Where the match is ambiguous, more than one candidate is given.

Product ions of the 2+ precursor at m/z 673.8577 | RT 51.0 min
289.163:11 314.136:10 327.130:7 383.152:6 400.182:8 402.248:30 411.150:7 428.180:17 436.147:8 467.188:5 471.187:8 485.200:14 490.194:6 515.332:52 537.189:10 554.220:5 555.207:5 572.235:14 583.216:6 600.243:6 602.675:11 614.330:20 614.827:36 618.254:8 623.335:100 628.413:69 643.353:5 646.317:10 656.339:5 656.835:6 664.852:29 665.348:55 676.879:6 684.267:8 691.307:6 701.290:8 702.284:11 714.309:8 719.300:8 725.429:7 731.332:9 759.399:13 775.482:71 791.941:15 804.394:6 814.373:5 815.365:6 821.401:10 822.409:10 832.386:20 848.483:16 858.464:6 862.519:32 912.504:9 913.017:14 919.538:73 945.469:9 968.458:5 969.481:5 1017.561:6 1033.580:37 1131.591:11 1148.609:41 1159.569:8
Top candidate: TPDNGSFIIINR
Chance of being right: 99%
Other contenders: none in contention
Mods: none | Elemental formula: C59H95N17O19 | Precursor error: +1.4 ppm | Cleavages seen: 10 of 11 | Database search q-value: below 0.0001 | Residues whose order the peaks leave open: N11-R12
Matched peaks:
* 289.163 = y2
* 314.136 = b3
* 327.130 = int PDN
* 400.182 = a4
* 402.248 = y3
* 411.150 = b4-NH3
* 428.180 = b4
* 467.188 = b5-H2O
* 471.187 = int PDNGS
* 485.200 = b5
* 515.332 = y4
* 554.220 = b6-H2O
* 555.207 = b6-NH3
* 572.235 = b6
* 614.330 = y11-H2O++
* 614.827 = y11-NH3++
* 618.254 = int PDNGSF
* 623.335 = y11++
* 628.413 = y5
* 664.852 = prec-H2O++
* 665.348 = prec-NH3++
* 691.307 = a7
* 701.290 = b7-H2O
* 702.284 = b7-NH3
* 719.300 = b7
* 775.482 = y6
* 804.394 = a8
* 814.373 = b8-H2O
* 815.365 = b8-NH3
* 832.386 = b8
* 862.519 = y7
* 919.538 = y8
* 945.469 = b9
* 1033.580 = y9
* 1131.591 = y10-NH3
* 1148.609 = y10

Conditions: Sample from Adineta vaga. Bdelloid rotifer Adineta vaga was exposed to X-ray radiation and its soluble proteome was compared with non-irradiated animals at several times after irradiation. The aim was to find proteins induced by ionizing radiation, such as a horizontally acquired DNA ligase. Conditions of this sample: material: whole animal soluble protein extract. The digest was prepared with trypsin. Analysis was carried out on timsTOF Pro.